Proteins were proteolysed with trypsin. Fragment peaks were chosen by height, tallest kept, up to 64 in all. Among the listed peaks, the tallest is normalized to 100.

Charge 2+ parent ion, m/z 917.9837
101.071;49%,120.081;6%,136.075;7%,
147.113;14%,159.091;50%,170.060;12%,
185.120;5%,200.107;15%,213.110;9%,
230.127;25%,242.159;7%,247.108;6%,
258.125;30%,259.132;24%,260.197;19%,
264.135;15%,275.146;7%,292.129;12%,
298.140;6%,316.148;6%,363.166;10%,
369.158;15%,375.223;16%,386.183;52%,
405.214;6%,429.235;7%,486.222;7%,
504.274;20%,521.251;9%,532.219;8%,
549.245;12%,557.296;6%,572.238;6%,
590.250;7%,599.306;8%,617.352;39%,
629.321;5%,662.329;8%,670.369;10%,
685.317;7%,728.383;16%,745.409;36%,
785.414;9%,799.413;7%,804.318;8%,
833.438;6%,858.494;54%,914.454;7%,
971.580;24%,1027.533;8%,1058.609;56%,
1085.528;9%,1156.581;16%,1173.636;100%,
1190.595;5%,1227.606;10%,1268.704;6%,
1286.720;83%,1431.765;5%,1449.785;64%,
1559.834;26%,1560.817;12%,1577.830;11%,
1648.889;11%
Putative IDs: not identified
Precursor neutral mass: 1833.953 Da